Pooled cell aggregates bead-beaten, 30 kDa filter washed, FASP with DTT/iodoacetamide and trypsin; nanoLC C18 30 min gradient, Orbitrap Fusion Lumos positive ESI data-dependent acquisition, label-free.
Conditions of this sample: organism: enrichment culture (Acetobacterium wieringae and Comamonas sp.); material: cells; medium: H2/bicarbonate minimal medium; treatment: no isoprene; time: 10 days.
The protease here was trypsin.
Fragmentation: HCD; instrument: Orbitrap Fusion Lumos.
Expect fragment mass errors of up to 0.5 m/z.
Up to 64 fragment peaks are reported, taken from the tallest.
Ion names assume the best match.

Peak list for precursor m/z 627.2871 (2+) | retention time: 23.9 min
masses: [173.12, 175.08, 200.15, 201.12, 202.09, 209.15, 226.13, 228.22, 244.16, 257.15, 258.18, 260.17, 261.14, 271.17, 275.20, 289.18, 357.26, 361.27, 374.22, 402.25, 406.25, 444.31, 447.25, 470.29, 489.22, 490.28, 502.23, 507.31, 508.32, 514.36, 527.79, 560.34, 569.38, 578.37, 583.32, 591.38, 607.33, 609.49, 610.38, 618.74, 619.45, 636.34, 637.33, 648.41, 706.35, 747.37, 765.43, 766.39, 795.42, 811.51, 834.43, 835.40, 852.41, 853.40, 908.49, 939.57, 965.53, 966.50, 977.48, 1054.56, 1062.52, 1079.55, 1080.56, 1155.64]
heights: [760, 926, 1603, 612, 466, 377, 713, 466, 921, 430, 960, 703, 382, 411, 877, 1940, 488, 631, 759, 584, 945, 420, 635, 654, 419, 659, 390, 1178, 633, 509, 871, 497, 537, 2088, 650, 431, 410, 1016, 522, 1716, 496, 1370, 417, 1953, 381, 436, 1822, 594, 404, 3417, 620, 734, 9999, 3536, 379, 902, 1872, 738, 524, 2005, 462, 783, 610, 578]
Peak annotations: 275.20 y2 | 406.25 y3 | 507.31 y4 | 636.34 y5 | 765.43 y6 | 852.41 y7 | 965.53 y8 | 175.08 b2 | 289.18 b3 | 402.25 b4 | 489.22 b5 | 257.15 y2-H2O | 258.18 y2-NH3 | 490.28 y4-NH3 | 834.43 y7-H2O | 835.40 y7-NH3 | 1062.52 y9-NH3 | 271.17 b3-H2O | 637.33 y5 isotope | 766.39 y6 isotope | 853.40 y7 isotope | 966.50 y8 isotope
Proposed sequence: SSNISEETMQK - almost certain, 99%
PTMs: none; Molecular formula: C49H84N14O22S; Monoisotopic mass: 1252.5605 Da; Intensity explained: 48%; Bonds covered: 8 of 10; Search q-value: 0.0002; Neutral mass: 1252.560 Da; Residues the ladder does not order: Q10-K11